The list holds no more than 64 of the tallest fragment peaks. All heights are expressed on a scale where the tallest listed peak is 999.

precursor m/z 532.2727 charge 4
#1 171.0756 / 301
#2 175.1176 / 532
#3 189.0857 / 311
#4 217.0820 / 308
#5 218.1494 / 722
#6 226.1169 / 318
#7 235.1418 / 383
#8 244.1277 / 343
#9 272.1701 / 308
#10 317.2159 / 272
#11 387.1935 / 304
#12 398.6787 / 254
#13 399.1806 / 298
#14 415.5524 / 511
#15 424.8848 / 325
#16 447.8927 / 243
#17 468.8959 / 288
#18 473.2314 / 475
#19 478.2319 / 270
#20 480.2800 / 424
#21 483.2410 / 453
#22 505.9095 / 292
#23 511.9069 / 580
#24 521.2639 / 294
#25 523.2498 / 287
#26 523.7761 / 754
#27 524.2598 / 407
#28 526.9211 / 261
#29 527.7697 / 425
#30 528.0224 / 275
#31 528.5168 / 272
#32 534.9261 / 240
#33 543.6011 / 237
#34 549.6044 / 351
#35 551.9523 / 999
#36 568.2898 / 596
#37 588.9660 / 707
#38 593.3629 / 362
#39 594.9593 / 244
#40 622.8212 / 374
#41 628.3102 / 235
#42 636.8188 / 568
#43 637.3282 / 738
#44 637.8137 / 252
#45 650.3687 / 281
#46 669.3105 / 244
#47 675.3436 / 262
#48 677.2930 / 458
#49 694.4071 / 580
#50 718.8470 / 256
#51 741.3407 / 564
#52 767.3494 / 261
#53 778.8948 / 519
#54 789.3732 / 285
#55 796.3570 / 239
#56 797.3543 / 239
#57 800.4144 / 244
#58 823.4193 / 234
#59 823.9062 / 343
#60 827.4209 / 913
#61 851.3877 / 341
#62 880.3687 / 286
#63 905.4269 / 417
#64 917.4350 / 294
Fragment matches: 189.0857 [a2], 217.0820 [b2], 218.1494 [y2], 226.1169 [internal-QP], 244.1277 [internal-DK], 317.2159 [y3], 424.8848 [b11+++], 473.2314 [b4], 478.2319 [b12+++], 480.2800 [y4], 511.9069 [b13+++], 527.7697 [prec-H2O++++], 528.0224 [prec-NH3++++], 549.6044 [b14+++], 551.9523 [y14+++], 568.2898 [b10++], 593.3629 [y5], 628.3102 [b11-NH3++], 636.8188 [b11++], 637.3282 [y16+++], 694.4071 [y6], 767.3494 [b13++], 778.8948 [y13++], 823.9062 [b14++], 827.4209 [y14++], 905.4269 [b15++]
Ranking:
1. TDKQPPQRPSHC(cam)TIYVAK, 99%
Theoretical neutral mass: 2125.0739 Da | Mass error: -5.7 ppm | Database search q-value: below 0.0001 | Observed mass: 2125.062 Da

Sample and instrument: The analysed material came from Cricetulus griseus. Experimental condition: strain: CHO-K1 (monoclonal antibody producing); material: cells; medium: SFM-II; treatment: temperature shift to 31 °C. The proteins underwent trypsin digestion. Instrument: Orbitrap Eclipse (fragmentation by HCD).